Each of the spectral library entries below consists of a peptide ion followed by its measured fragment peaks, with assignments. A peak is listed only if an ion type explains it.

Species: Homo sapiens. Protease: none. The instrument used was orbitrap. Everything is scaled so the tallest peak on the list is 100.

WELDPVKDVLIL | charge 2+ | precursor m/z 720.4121
132.102 21 y1+
159.092 100 imm W
227.176 13 y2-H2O+
245.186 27 y2+
288.134 37 a2+
312.155 17 internal DPV
316.129 79 b2+
325.223 24 internal PVK
328.187 15 internal DVL
343.197 9 internal VKD
440.250 47 internal DPVK
456.281 22 internal KDVL
483.732 10 b8-NH3++
539.319 40 internal PVKDV
544.241 24 b4+
652.402 75 internal PVKDVL
740.360 17 b6+
965.473 15 b8-H2O+
966.460 23 b8-NH3+
983.483 81 b8+
1054.559 19 a9+
1065.525 9 b9-NH3+
1082.550 86 b9+
1195.638 36 b10+
Estimated confidence: almost certain

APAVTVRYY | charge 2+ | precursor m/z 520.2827
136.076 29 imm Y
141.102 41 a2+
169.097 45 b2+
173.128 5 internal VT-CO
182.081 10 y1+
201.123 7 internal VT
240.134 13 b3+
268.166 4 internal PAV
272.161 3 internal AVT
357.225 4 internal TVR
456.293 4 internal VTVR
484.219 5 y3-NH3+
484.764 3 y8++
501.246 4 y3+
600.314 10 y4+
701.362 57 y5+
800.430 55 y6+
853.449 3 y7-H2O+
871.467 100 y7+
968.520 12 y8+
Estimated confidence: almost certain

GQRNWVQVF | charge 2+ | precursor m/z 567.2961
120.081 63 imm F
159.092 64 imm W
166.086 43 y1+
265.155 11 y2+
321.659 6 b5++
342.189 6 b3+
456.232 12 b4+
614.317 59 a5+
642.310 45 b5+
713.384 100 a6+
724.346 16 b6-NH3+
741.378 53 b6+
841.442 62 a7+
869.439 66 b7+
Estimated confidence: almost certain

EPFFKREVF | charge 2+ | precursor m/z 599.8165
120.081 100 imm F
166.086 14 y1+
199.108 11 a2+
209.092 17 b2-H2O+
227.103 7 b2+
356.161 5 b3-H2O+
513.315 5 internal KREV
550.298 13 y4+
660.382 6 y5-H2O+
678.393 36 y5+
787.424 10 b6-H2O+
807.452 8 y6-H2O+
825.462 54 y6+
916.467 15 b7-H2O+
972.530 52 y7+
1033.545 11 b8+
1069.580 9 y8+
Estimated confidence: almost certain

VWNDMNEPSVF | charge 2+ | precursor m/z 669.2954
120.081 100 imm F
159.092 17 imm W
258.161 16 a2+
265.156 37 y2+
284.162 7 internal PSV
286.156 20 b2+
361.119 12 internal NDM
375.134 7 internal MNE
400.199 6 b3+
416.158 15 internal WND
449.240 10 y4+
475.162 7 internal NDMN
490.162 6 internal DMNE
515.226 19 b4+
547.197 4 internal WNDM
646.267 5 b5+
743.283 7 b6-NH3+
760.310 5 b6+
872.326 12 b7-NH3+
889.354 15 b7+
Estimated confidence: almost certain